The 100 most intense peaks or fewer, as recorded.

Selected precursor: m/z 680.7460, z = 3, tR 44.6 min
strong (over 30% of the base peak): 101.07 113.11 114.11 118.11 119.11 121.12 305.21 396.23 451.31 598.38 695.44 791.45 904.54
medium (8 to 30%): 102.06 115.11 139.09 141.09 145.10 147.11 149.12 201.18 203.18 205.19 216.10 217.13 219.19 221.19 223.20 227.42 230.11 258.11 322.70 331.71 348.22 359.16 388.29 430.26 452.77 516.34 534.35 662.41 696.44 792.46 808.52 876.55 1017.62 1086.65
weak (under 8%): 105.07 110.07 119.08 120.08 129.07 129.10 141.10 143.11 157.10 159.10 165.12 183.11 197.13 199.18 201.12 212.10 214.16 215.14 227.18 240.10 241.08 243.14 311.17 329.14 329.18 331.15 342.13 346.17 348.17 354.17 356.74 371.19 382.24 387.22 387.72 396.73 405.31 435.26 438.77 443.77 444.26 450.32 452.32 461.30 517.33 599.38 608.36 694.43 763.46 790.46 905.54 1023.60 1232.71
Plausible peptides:
#1 K(+304.21)TQELLSQLPFK(+304.21) | 0.95
Modifications: an iTRAQ 8-plex tag on K1 and an iTRAQ 8-plex tag on K12 | Elemental formula: C80[13C]14H158N22[15N]2O25 | Theoretical neutral mass: 2039.2240 Da | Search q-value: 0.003 | Precursor neutral mass: 2039.216 Da | Stretches of unproven order: K1-T2, S7-Q8
Annotation: 695.44 is y3 | 121.12 is tag reporter | 791.45 is b4 | 451.31 is y1 | 113.11 is tag reporter | 119.11 is tag reporter | 118.11 is tag reporter | 396.23 is b4++ | 114.11 is tag reporter | 904.54 is b5 | 305.21 is whole tag | 101.07 is immonium Q | 598.38 is y2 | 115.11 is tag reporter | 348.22 is y3++ | 216.10 is internal-SQ | 516.34 is b2-H2O | 534.35 is b2 | 322.70 is b3-H2O++ | 452.77 is b5++ | 696.44 is y3 iso1 | 662.41 is b3 | 230.11 is internal-TQ | 258.11 is internal-QE | 808.52 is y4 | 876.55 is a5 | 102.06 is immonium E | 792.46 is b4 iso1 | 1017.62 is b6 | 359.16 is internal-TQE | 1086.65 is b7-H2O | 331.71 is b3++ | 443.77 is b5-H2O++ | 444.26 is b5-NH3++ | 371.19 is internal-QEL | 905.54 is b5 iso1 | 763.46 is a4 | 517.33 is b2-NH3 | 405.31 is a1 | 387.22 is b4-H2O++ | 396.73 is b4++ iso1 | 199.18 is internal-LL-CO | 201.12 is internal-LS | 387.72 is b4-NH3++ | 227.18 is internal-LL | 240.10 is internal-QE-H2O | 452.32 is y1 iso1 | 1023.60 is y6 | 1232.71 is b8 | 599.38 is y2 iso1 | 212.10 is internal-TQ-H2O

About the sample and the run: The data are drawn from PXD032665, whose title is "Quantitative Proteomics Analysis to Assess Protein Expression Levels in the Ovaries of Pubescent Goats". The sample originates from Capra hircus. Conditions of this sample: strain: Anhui white goat; material: ovary; itraq mix: prepubertal and pubertal ovaries. Cleaved with trypsin. Run on Q Exactive HF.